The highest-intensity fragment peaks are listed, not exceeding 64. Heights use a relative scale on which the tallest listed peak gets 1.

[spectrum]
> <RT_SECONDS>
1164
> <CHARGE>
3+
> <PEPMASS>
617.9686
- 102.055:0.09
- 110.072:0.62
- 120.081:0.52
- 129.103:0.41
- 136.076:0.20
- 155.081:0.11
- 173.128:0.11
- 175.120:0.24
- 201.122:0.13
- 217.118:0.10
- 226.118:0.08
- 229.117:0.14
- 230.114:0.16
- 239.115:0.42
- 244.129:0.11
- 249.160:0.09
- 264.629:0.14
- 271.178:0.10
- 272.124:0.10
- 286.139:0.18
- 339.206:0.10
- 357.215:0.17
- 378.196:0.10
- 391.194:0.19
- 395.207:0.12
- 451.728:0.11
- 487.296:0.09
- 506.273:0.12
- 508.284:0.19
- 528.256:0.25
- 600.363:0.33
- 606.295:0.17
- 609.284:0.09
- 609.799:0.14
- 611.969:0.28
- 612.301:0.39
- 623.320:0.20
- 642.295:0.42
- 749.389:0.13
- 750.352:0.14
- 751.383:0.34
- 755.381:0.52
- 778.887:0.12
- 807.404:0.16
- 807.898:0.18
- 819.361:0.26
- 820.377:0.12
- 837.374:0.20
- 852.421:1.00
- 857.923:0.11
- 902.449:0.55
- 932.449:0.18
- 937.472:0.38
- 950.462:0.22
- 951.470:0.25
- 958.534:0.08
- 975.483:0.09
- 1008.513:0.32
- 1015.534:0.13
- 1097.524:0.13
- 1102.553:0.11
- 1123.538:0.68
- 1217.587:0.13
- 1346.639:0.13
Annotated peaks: 175.120 = y_1 +R; 391.194 = y_3 +SE; 528.256 = y_4 +H; 264.629 = y_4²⁺; 642.295 = y_5 +N; 755.381 = y_6 +L; 378.196 = y_6²⁺; 902.449 = y_7 +F; 451.728 = y_7²⁺; 1015.534 = y_8 +L; 1102.553 = y_9 +S; 1217.587 = y_10 +D; 1346.639 = y_11 +E; 778.887 = y_13²⁺ +PL; 807.404 = y_14²⁺ +G; 857.923 = y_15²⁺ +T; 239.115 = b_2 +HT; 506.273 = b_5 +GPL; 750.352 = b_7 +ED; 837.374 = b_8 +S; 950.462 = b_9 +L; 1097.524 = b_10 +F; 819.361 = b_8-H2O; 932.449 = b_9-H2O; 611.969 = parent-H2O³⁺; 612.301 = parent-NH3³⁺; 155.081 = internal GP; 173.128 = internal SL-CO; 201.122 = internal SL; 102.055 = imm E; 110.072 = imm H; 120.081 = imm F; 807.898 = y_14²⁺ M+1; 951.470 = b_9 M+1
Leading candidate: HTGPLEDSLFLNHSER
Chance of being right: 0.99
Elemental formula: C80H122N24O27 | Theoretical neutral mass: 1850.8911 Da | Precursor error: -3.9 ppm | Observed mass: 1850.884 Da | Termini: one end was not made by the enzyme | Order not shown by the fragments: P4-L5, S14-E15

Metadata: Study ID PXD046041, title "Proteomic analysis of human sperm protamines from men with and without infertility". Sample from Homo sapiens. Experimental condition: material: sperm; extract: acid-extracted protamines, gel bands of protamine 1 and 2. Peptides were generated by digestion with trypsin. Mass spectrometer used: Orbitrap Fusion Lumos.